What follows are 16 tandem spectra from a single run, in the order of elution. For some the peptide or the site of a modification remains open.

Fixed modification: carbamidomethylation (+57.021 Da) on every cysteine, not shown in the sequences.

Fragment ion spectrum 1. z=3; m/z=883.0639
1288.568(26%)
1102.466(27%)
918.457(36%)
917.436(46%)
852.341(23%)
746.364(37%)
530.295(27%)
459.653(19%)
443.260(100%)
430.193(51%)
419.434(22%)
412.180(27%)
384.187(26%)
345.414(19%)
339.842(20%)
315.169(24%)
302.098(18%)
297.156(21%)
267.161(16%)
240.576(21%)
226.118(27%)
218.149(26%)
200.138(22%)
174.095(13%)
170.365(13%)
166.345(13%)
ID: KADDIAQDEDKENEQGNSESPQAK at M+1
Probability correct: 90%
Other contenders: nothing close
Explained intensity: 70% | Bond coverage: 9 of 23
Annotated peaks: {"b2+": 200.138, "y2+": 218.149, "internal-PQ": 226.118, "b3-H2O+": 297.156, "internal-ADD": 302.098, "b3+": 315.169, "internal-SPQA": 384.187, "b4-H2O+": 412.180, "b4+": 430.193, "y4+": 443.260, "y5+": 530.295, "y7+": 746.364, "y9+": 917.436, "b20++": 1102.466, "y12+": 1288.568}

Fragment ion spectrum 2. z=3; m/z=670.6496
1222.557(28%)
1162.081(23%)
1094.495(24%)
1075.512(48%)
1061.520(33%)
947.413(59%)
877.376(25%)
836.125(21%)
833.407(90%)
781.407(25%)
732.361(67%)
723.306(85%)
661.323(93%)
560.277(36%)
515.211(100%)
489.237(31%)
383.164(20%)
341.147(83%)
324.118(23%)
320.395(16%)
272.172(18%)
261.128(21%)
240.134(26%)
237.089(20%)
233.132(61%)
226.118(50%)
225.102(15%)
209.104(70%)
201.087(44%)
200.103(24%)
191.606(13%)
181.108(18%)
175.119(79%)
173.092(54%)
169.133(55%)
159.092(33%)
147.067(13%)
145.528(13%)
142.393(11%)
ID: AHPAGSSDPQDLTATAAQDR at M+1
Probability correct: 99%
Other contenders: nothing close
Explained intensity: 55% | Bond coverage: 10 of 19
Annotated peaks: {"y1+": 175.119, "a2+": 181.108, "b2+": 209.104, "internal-PAG": 226.118, "b6++": 261.128, "internal-DPQ": 341.147, "y4+": 489.237, "internal-PAGSSD": 515.211, "y5+": 560.277, "y6+": 661.323, "b8+": 723.306, "y7+": 732.361, "y8+": 833.407, "y10+": 1061.520}

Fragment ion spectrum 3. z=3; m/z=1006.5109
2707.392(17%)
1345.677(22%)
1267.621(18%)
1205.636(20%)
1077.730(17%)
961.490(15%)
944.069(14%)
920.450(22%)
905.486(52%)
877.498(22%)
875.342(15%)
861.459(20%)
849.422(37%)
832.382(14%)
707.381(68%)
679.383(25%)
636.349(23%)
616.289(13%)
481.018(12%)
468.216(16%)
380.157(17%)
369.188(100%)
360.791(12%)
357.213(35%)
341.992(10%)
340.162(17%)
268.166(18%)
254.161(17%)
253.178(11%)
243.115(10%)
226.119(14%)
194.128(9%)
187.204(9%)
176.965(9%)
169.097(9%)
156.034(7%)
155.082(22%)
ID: RPDPAVAPTPQNTPANNAPISSHAQQPGIA
Probability correct: 90%
Other contenders: nothing close
Precursor error: -0.2 ppm | Explained intensity: 58% | Bond coverage: 8 of 29
Annotated peaks: {"internal-PG": 155.082, "internal-PA": 169.097, "internal-PQ": 226.119, "b2+": 254.161, "internal-PAV": 268.166, "internal-PQN": 340.162, "y4+": 357.213, "b3+": 369.188, "b6+": 636.349, "a7+": 679.383, "b7+": 707.381, "b9+": 905.486, "y12+": 1205.636, "y26-H2O++": 1267.621, "b13+": 1345.677}

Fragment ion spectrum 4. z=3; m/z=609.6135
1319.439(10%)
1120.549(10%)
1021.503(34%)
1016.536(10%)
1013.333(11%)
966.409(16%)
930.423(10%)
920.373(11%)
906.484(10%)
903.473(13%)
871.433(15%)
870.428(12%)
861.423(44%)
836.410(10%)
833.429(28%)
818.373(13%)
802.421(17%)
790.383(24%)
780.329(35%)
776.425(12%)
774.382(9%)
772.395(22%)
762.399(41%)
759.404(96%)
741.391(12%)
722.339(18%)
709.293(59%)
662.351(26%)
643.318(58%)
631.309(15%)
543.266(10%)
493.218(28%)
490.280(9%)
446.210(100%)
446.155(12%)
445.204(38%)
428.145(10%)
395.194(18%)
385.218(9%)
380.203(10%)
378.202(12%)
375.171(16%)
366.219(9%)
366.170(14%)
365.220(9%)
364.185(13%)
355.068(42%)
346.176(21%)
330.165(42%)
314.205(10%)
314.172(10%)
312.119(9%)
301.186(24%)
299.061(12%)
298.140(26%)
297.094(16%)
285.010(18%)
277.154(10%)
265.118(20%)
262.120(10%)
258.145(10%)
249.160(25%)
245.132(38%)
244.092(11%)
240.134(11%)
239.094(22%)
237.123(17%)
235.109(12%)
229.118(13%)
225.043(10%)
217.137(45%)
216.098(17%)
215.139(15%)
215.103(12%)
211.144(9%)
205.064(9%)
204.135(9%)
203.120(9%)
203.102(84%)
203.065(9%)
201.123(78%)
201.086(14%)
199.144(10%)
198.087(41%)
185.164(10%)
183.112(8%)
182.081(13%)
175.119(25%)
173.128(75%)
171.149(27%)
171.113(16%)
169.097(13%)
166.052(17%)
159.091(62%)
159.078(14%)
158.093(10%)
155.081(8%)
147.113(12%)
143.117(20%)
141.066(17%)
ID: RLDSGNFAWASEGCTR
Probability correct: 99%
Other contenders: nothing close
Precursor error: +1.1 ppm | Explained intensity: 18% | Bond coverage: 8 of 15
Annotated peaks: {"y1-NH3+": 158.093, "imm W": 159.091, "y1+": 175.119, "b3+": 385.218, "y4+": 493.218, "b6+": 643.318, "y6+": 709.293, "y7+": 780.329, "b7+": 790.383, "a8+": 833.429, "b8+": 861.423, "y8+": 966.409}

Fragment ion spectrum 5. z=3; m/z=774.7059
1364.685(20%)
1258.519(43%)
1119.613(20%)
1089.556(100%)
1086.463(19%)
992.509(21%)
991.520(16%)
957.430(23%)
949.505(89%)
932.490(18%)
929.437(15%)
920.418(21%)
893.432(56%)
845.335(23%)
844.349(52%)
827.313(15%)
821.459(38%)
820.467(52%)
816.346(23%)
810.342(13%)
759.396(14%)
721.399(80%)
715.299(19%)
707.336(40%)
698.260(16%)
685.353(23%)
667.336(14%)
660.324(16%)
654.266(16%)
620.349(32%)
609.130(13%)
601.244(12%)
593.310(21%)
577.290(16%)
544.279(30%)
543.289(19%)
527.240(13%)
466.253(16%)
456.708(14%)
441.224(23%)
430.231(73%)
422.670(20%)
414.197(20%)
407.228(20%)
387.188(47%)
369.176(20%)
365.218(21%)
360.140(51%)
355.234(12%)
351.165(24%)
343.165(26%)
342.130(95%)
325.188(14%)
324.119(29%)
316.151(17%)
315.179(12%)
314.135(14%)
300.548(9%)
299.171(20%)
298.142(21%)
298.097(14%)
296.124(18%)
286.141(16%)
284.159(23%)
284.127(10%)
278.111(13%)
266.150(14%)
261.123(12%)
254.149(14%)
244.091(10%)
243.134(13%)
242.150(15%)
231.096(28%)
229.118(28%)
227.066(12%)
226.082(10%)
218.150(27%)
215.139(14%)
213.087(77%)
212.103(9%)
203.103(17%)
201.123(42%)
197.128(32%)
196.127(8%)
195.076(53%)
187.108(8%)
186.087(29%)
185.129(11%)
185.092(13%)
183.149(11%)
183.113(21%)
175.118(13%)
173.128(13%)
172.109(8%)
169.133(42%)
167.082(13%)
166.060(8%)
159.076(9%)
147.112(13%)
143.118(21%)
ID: FGVHCNELEDGIEVTGRPYK at M+2
Probability correct: 99%
Other contenders: nothing close
Explained intensity: 28% | Bond coverage: 14 of 19
Annotated peaks: {"y1+": 147.112, "internal-DGI": 286.141, "internal-TGR": 315.179, "internal-EVTG": 387.188, "y3+": 407.228, "b7++": 422.670, "b4+": 441.224, "y8-H2O++": 466.253, "b5+": 601.244, "y5+": 620.349, "b6-NH3+": 698.260, "b6+": 715.299, "y6+": 721.399, "a7+": 816.346, "y7+": 820.467, "b7-NH3+": 827.313, "b7+": 844.349, "y8-NH3+": 932.490, "y8+": 949.505, "b8+": 957.430, "b9+": 1086.463, "y10+": 1119.613, "b11+": 1258.519}

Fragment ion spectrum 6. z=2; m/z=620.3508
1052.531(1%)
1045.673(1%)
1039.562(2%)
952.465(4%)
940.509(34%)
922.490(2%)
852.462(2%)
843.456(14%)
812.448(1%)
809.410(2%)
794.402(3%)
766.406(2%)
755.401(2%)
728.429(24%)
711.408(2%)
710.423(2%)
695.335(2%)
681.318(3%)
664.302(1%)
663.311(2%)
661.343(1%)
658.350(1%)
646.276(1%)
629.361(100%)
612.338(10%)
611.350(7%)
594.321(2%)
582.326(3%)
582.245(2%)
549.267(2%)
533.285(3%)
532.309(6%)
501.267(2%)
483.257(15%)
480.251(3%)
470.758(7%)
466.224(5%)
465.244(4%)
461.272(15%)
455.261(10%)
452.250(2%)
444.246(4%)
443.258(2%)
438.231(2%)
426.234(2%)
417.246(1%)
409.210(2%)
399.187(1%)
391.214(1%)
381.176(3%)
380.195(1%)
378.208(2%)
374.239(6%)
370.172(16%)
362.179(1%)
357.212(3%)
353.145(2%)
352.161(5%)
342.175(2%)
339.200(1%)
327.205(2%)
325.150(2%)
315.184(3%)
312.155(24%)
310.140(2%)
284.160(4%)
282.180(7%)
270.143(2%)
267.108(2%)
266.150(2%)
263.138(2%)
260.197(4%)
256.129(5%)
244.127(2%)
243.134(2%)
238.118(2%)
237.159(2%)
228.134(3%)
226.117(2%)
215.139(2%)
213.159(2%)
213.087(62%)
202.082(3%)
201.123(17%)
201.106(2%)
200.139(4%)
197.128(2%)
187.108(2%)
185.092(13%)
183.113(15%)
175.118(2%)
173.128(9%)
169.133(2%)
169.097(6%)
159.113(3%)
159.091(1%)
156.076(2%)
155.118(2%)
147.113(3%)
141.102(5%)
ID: ISVPDVPASNLK
Probability correct: 99%
Other contenders: nothing close
Precursor error: -0.0 ppm | Explained intensity: 78% | Bond coverage: 10 of 11
Annotated peaks: {"internal-PA-CO": 141.102, "y1+": 147.113, "internal-SV-CO": 159.113, "internal-PA": 169.097, "internal-VP-CO": 169.133, "a2+": 173.128, "b2-H2O+": 183.113, "internal-PD-CO": 185.092, "internal-SV": 187.108, "internal-VP": 197.128, "internal-NL-CO": 200.139, "b2+": 201.123, "internal-SN": 202.082, "internal-PD": 213.087, "internal-NL": 228.134, "internal-PAS-H2O": 238.118, "internal-PAS": 256.129, "y2+": 260.197, "internal-SVP-H2O": 266.150, "b3-H2O+": 282.180, "internal-SVP": 284.160, "internal-VPD": 312.155, "y6++": 315.184, "y3-NH3+": 357.212, "internal-PASN": 370.172, "y3+": 374.239, "internal-SVPD": 399.187, "internal-PDVP": 409.210, "y4-H2O+": 443.258, "y4-NH3+": 444.246, "y4+": 461.272, "y9++": 470.758, "internal-PASNL": 483.257, "y5+": 532.309, "y6-NH3+": 612.338, "y6+": 629.361, "y7-H2O+": 710.423, "y7-NH3+": 711.408, "y7+": 728.429, "y8+": 843.456, "y9-H2O+": 922.490, "y9+": 940.509}

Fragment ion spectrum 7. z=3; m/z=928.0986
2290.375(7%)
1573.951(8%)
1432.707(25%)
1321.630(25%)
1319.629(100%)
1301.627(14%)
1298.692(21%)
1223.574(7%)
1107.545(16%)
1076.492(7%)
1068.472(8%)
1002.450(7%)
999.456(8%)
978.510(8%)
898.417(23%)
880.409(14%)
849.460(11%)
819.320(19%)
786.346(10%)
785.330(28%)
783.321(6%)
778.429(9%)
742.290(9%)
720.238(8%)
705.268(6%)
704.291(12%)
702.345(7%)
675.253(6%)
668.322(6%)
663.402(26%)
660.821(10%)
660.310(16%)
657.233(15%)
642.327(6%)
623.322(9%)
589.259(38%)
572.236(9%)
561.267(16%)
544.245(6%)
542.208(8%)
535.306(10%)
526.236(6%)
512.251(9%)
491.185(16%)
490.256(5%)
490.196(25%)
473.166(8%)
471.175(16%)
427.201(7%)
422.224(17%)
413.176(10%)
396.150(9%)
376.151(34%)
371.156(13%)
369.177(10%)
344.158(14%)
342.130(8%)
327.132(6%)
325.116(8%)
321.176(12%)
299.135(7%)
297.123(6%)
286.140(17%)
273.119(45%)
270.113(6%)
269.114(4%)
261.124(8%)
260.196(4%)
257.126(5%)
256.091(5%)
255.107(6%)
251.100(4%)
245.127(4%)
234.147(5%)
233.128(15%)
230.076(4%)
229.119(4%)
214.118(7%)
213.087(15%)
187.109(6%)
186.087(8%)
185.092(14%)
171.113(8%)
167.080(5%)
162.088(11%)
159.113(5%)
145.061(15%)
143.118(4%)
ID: SGQASVDDPYDNVIPDEEADKITSSK at M+2
Probability correct: 99%
Other contenders: nothing close
Explained intensity: 53% | Bond coverage: 15 of 25
Annotated peaks: {"b2+": 145.061, "y2+": 234.147, "a3+": 245.127, "b3-H2O+": 255.107, "b3-NH3+": 256.091, "internal-GQA": 257.126, "b3+": 273.119, "y3+": 321.176, "b4-NH3+": 327.132, "internal-PDE": 342.130, "b4+": 344.158, "internal-DPY": 376.151, "b5-H2O+": 413.176, "y4+": 422.224, "internal-PDEE": 471.175, "internal-PYDN": 490.196, "b6-H2O+": 512.251, "y5+": 535.306, "internal-PDEEA": 542.208, "internal-PYDNV": 589.259, "internal-PDEEAD": 657.233, "y12++": 660.310, "y6+": 663.402, "internal-PYDNVI": 702.345, "b8-H2O+": 742.290, "y7+": 778.429, "y8+": 849.460, "y25+++": 898.417, "y9+": 978.510, "y10+": 1107.545, "y12-H2O+": 1301.627, "y12+": 1319.629, "y13+": 1432.707}

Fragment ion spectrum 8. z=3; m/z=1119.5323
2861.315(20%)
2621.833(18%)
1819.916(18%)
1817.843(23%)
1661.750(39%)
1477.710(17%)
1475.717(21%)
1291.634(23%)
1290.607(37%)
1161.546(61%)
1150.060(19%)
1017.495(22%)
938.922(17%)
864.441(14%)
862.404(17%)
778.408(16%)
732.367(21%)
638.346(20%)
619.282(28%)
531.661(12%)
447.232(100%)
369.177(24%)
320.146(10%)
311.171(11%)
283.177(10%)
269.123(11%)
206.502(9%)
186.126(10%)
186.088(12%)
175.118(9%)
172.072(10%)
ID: GGGAGDGQSAAGIGPGVDLGVGEGKEGSGVELGDGGSAR at M+2
Probability correct: 90%
Other contenders: nothing close
Explained intensity: 64% | Bond coverage: 12 of 38
Annotated peaks: {"b3+": 172.072, "y1+": 175.118, "internal-GQ": 186.088, "internal-GPGV": 311.171, "internal-PGVD": 369.177, "y5+": 447.232, "y7+": 619.282, "y8+": 732.367, "y11+": 1017.495, "y25++": 1150.060, "y13+": 1161.546, "y14+": 1290.607, "y16+": 1475.717, "y18+": 1661.750, "y20+": 1817.843}

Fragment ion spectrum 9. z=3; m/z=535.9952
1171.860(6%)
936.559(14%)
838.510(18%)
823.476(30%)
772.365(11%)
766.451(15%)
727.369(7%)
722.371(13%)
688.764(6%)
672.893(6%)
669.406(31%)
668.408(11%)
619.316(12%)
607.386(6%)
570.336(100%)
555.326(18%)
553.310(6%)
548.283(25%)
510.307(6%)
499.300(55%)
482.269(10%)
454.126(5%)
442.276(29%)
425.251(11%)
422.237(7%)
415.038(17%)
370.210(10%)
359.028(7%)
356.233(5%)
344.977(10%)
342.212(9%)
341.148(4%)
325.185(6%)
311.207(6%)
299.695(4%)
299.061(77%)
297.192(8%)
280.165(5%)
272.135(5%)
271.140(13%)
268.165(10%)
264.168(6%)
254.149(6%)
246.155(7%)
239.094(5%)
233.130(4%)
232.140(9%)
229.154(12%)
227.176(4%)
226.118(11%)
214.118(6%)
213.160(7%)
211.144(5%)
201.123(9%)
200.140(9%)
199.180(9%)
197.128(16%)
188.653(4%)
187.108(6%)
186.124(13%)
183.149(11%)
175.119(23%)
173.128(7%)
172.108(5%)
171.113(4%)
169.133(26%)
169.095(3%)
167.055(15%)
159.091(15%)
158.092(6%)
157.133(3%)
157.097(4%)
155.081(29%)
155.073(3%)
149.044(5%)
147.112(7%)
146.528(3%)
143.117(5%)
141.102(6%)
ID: GKGVNVLLGPVAGPLGR at M+2
Probability correct: 99%
Other contenders: nothing close
Explained intensity: 62% | Bond coverage: 12 of 16
Annotated peaks: {"internal-LG-CO": 143.117, "internal-GP": 155.081, "internal-GV": 157.097, "y1-NH3+": 158.092, "b2-NH3+": 169.095, "internal-PV-CO": 169.133, "internal-LG": 171.113, "y1+": 175.119, "internal-PL-CO": 183.149, "b2+": 186.124, "internal-PV": 197.128, "internal-LL-CO": 199.180, "internal-PL": 211.144, "internal-VL": 213.160, "internal-VN": 214.118, "b3-NH3+": 226.118, "internal-LL": 227.176, "y2+": 232.140, "internal-GPV": 254.149, "internal-LGP": 268.165, "internal-GVN": 271.140, "b4-NH3+": 325.185, "b4+": 342.212, "internal-GVNV": 370.210, "internal-PVAGP": 422.237, "y4-NH3+": 425.251, "y4+": 442.276, "y5-NH3+": 482.269, "y5+": 499.300, "y6-NH3+": 553.310, "b6+": 555.326, "y6+": 570.336, "b7+": 668.408, "y7+": 669.406, "y14-NH3++": 672.893, "y8+": 766.451, "y9+": 823.476, "b9+": 838.510, "y10+": 936.559}

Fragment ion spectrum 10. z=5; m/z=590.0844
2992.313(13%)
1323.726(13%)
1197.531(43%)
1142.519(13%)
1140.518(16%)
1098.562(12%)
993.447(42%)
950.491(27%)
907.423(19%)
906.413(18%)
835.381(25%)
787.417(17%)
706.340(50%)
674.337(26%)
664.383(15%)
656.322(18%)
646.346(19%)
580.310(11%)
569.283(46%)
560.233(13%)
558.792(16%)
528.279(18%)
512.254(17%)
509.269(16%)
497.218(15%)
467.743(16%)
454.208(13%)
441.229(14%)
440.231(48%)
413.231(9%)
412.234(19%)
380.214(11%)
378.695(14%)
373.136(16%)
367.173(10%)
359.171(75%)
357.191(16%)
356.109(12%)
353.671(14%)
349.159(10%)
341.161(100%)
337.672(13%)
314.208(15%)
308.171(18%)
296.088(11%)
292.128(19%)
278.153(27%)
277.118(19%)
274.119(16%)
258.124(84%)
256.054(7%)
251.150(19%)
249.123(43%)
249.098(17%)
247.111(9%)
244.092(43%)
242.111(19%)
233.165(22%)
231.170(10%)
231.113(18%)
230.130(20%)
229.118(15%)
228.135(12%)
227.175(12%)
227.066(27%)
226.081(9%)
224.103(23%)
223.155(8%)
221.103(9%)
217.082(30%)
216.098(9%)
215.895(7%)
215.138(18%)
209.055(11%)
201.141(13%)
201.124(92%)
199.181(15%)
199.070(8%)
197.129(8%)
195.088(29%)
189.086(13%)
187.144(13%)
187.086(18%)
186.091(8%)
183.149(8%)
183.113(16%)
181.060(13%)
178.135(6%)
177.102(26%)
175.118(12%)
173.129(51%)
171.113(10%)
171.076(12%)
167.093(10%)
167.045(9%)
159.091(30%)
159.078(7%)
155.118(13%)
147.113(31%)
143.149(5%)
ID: DQEFLTQHLGHISELGFSAEHGSFMK at M+1
Probability correct: 90%
Other contenders: nothing close
Explained intensity: 27% | Bond coverage: 12 of 25
Annotated peaks: {"y1+": 147.113, "a2+": 216.098, "b2-H2O+": 226.081, "b2-NH3+": 227.066, "b2+": 244.092, "internal-GFS-H2O": 274.119, "y2+": 278.153, "internal-GFS": 292.128, "internal-HLG": 308.171, "internal-TQH-H2O": 349.159, "y6++": 353.671, "b3-NH3+": 356.109, "internal-TQH": 367.173, "b3+": 373.136, "y9++": 497.218, "y4+": 512.254, "y5+": 569.283, "y6+": 706.340, "y7+": 835.381, "y8+": 906.413, "y8+ iso1": 907.423, "y9+": 993.447, "y10+": 1140.518, "y11+": 1197.531}

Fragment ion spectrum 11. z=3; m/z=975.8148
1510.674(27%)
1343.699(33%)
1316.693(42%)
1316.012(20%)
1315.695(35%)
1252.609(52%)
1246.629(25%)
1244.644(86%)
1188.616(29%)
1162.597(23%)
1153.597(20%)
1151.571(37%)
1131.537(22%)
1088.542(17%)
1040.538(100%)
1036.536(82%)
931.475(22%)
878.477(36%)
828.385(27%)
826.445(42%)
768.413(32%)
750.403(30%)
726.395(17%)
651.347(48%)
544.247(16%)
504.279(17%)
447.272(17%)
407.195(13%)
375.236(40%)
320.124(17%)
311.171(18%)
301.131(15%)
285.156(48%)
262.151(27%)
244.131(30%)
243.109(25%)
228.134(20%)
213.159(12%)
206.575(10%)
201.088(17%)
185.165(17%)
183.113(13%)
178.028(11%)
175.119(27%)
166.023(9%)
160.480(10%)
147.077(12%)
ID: VIINRDDVDFGVAEETDGTQVFELSR at M+1
Probability correct: 99%
Other contenders: nothing close
Explained intensity: 61% | Bond coverage: 14 of 25
Annotated peaks: {"y1+": 175.119, "a2+": 185.165, "internal-AE": 201.088, "b2+": 213.159, "internal-IN": 228.134, "y4-NH3++": 244.131, "y2+": 262.151, "internal-DFG": 320.124, "y3+": 375.236, "y4+": 504.279, "y5+": 651.347, "b7+": 826.445, "y7+": 878.477, "y9+": 1036.536, "b9+": 1040.538, "y10+": 1151.571, "b11+": 1244.644, "y11+": 1252.609, "a12+": 1315.695, "a12+ iso1": 1316.693, "b12+": 1343.699}

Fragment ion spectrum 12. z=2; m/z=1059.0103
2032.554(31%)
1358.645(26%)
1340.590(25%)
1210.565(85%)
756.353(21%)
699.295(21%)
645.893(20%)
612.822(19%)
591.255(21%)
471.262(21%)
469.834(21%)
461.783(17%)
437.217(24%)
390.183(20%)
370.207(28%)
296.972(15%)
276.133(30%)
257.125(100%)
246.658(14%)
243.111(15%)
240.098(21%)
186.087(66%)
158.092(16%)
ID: NAALFQNFPGAGATEDAFFK at M+1
Probability correct: 90%
Other contenders: nothing close
Explained intensity: 54% | Bond coverage: 5 of 19
Annotated peaks: {"a2+": 158.092, "b2+": 186.087, "b3-NH3+": 240.098, "b3+": 257.125, "internal-FQ": 276.133, "b4+": 370.207, "y6+": 756.353, "y12+": 1210.565}

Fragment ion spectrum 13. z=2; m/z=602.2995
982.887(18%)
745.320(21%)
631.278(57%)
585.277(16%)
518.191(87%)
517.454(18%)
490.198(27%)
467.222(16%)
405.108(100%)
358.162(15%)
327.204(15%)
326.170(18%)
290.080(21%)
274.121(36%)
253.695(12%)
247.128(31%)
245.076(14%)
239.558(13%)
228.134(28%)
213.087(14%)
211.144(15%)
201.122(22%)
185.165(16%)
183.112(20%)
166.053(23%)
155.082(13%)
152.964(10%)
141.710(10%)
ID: ICEDILNVLD
Probability correct: 80%
Other contenders: nothing close
Annotated peaks: {"y2+": 247.128, "b2+": 274.121, "internal-LNV": 327.204, "internal-EDI": 358.162, "internal-CED": 405.108, "a4+": 490.198, "b4+": 518.191, "b5+": 631.278}

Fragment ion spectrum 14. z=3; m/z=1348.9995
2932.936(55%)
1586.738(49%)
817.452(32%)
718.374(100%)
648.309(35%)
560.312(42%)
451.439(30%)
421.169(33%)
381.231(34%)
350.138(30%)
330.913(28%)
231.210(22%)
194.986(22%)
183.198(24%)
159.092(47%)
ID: AYDAVAGVVGSKPIWVTETGWPATGPNWDEAVASVENAK at M+2
Probability correct: 60%
Other contenders: nothing close
Annotated peaks: {"imm W": 159.092, "b3+": 350.138, "b4+": 421.169, "y5+": 560.312, "b7+": 648.309, "y7+": 718.374, "y8+": 817.452, "y15+": 1586.738}

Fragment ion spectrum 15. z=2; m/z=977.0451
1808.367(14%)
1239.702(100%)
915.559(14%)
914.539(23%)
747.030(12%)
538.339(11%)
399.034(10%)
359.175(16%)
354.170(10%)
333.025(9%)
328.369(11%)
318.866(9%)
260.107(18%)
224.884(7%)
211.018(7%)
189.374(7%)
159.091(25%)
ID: VMQLEIPLDTVVAAVGAAR
Probability correct: 60%
Other contenders: nothing close
Annotated peaks: {"internal-MQ": 260.107, "b3+": 359.175, "y10+": 914.539, "y13+": 1239.702}

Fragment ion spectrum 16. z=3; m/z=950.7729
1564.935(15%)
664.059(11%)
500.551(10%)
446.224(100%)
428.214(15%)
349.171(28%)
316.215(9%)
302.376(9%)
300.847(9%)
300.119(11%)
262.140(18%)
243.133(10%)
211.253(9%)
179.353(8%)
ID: FGLETM[Oxidation]VADLEDYDFDNLDAIPSDK at M+1
Probability correct: 55%
Other contenders: nothing close
Annotated peaks: {"internal-LE": 243.133, "y2+": 262.140, "internal-PSD": 300.119, "y3+": 349.171, "y4-H2O+": 428.214, "y4+": 446.224}

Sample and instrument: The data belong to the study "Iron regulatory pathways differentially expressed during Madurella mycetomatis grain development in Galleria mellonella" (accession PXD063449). Taxonomy: Madurella mycetomatis. Madurella mycetomatis grain formation was studied in a Galleria mellonella larval infection model by transcriptomics. Sample details: strain: MM55; material: mycelia; treatment: iron limitation; time: 7 days; medium: iron-deplete yeast nitrogen base with glucose and glutamine, pH 6.5; extract: SDS lysate, FASP tryptic digest. Digestion of the proteins employed trypsin. Setup: Q Exactive, HCD.